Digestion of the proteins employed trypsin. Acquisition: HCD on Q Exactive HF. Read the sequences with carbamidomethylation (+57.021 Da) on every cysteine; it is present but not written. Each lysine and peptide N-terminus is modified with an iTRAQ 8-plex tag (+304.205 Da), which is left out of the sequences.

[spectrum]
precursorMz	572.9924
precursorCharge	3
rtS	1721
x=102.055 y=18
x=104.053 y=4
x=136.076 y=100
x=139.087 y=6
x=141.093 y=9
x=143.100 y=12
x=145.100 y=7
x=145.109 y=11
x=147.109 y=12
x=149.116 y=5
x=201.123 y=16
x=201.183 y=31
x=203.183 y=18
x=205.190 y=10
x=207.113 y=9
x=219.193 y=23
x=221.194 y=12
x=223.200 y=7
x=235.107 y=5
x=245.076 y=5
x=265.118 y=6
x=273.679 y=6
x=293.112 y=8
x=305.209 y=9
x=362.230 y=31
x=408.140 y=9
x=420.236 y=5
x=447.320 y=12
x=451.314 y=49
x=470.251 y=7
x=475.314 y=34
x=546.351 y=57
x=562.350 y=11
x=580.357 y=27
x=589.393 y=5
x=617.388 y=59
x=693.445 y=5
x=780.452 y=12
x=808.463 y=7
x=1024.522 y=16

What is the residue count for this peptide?
10 amino acid residues.

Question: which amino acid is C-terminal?
Lysine, symbol K.

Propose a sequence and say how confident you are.
GIAAYEDLEK
Confidence: 99%
Not ruled out: -

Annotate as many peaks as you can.
102.06: imm(E), 136.08: imm(Y), 207.11: int(AY-CO), 235.11: int(AY), 245.08: int(ED), 265.12: int(YE-CO), 293.11: int(YE), 305.21: whole tag, 362.23: b1, 408.14: int(YED), 447.32: a2, 451.31: y1, 475.31: b2, 546.35: b3, 562.35: y2-H2O, 580.36: y2, 589.39: a4, 617.39: b4, 693.45: y3, 780.45: b5, 808.46: y4, 1024.52: b7

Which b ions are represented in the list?
b1, b2, b3, b4, b5 and b7.

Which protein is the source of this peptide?
mannose-1-phosphate guanylyltransferase (rfbM, B0JXB9), residues 232 to 241.

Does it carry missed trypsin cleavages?
No site was missed.